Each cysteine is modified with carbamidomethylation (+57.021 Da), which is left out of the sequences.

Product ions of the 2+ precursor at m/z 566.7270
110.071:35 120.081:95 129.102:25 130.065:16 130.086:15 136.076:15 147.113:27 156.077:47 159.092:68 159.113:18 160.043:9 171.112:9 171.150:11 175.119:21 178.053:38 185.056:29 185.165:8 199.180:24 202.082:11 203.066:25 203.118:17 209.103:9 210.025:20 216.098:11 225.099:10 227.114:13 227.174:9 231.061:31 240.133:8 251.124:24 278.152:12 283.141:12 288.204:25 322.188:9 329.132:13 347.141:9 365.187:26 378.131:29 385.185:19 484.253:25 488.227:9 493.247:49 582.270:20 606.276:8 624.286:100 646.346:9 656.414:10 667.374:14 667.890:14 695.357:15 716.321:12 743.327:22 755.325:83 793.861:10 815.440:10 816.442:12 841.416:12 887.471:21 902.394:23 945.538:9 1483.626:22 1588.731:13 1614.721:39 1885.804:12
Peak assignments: 624.286 = y6 | 120.081 = imm. F | 755.325 = y7 | 493.247 = y5 | 231.061 = b2 | 378.131 = b3 | 147.113 = y1 | 365.187 = y3 | 129.102 = y1-H2O | 203.066 = a2 | 902.394 = y8 | 130.086 = y1-NH3 | 278.152 = y2 | 216.098 = GAS internal | 347.141 = MGAS internal | 606.276 = y6-H2O
Candidate: DDFMMGASMK, very strong
Formula: C46H73N11O16S3; Calculated mass: 1131.4399 Da; Precursor error: -0.4 ppm; Backbone bonds with an ion: 7 of 9; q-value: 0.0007; Residues whose order the peaks leave open: G6-A7

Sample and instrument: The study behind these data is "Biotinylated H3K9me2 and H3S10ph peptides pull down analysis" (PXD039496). Organism: Mus musculus. Sample conditions: strain: EGFP-SSC cell line; material: spermatogonial stem cell lysate; time: 48 h differentiation co-culture; extract: biotin-streptavidin peptide pull-down, on-bead digest. Digest: trypsin. Instrument of acquisition: Orbitrap Fusion Lumos. Note that fragments of known charge are reported as if singly charged.